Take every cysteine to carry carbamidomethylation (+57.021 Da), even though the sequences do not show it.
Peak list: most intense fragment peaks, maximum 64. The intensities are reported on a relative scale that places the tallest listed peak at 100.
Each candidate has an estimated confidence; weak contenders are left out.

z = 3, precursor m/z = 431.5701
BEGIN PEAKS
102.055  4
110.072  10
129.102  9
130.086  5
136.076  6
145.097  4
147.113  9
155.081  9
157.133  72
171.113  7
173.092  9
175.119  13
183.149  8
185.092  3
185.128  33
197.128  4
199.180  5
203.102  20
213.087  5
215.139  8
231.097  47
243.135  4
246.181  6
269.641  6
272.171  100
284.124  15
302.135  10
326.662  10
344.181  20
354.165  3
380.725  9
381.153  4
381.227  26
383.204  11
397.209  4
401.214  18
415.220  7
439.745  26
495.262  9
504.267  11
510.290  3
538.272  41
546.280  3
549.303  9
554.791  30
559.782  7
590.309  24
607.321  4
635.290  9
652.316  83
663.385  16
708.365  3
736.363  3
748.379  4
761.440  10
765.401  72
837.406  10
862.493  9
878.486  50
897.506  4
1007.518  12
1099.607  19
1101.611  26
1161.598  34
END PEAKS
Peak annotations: 175.119 -> y1 +R, 272.171 -> y2 +P, 401.214 -> y3 +E, 538.272 -> y4 +H, 269.641 -> y4^2, 652.316 -> y5 +N, 326.662 -> y5^2, 765.401 -> y6 +L, 383.204 -> y6^2, 878.486 -> y7 +L, 439.745 -> y7^2, 1007.518 -> y8 +E, 504.267 -> y8^2, 554.791 -> y9^2 +T, 590.309 -> y10^2 +A, 185.128 -> b2 +LA, 415.220 -> b4 +TE, 635.290 -> y5-NH3, 748.379 -> y6-NH3, 495.262 -> y8-H2O^2, 546.280 -> y9-NH3^2, 1161.598 -> y10-H2O, 397.209 -> b4-H2O, 510.290 -> b5-H2O, 157.133 -> a2, 145.097 -> AT-CO internal, 155.081 -> AT-H2O internal, 173.092 -> AT internal, 203.102 -> TE-CO internal, 213.087 -> TE-H2O internal, 215.139 -> EL-CO internal, 231.097 -> TE internal, 243.135 -> EL internal, 284.124 -> ATE-H2O internal, 302.135 -> ATE internal, 344.181 -> TEL internal, 381.153 -> NHE internal, 102.055 -> imm(E), 110.072 -> imm(H)
Possible sequences: {"LATELLNHEPR": 0.99}
Mods: none
Formula: C56H93N17O18
Theoretical neutral mass: 1291.6884 Da
Mass error: +0.0 ppm
Explained intensity: 79%
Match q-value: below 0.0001
Protein: Probable vacuolar protein sorting-associated protein 16 homolog (SMACR_00085, A0A8S8ZK09)
Organism: Sordaria macrospora
Measured neutral mass: 1291.688 Da
Residues whose order the peaks leave open: none

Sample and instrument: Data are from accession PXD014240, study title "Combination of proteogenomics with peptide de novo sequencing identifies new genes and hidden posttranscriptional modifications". This sample is of Sordaria macrospora origin. Sample details: strain: R19027 (wild type); genotype: wild type; genome: PRJNA391581; material: mycelium; time: 7 days; medium: BMM liquid medium; method: trypsin digestion, pH 8. Proteins were cut into peptides with trypsin.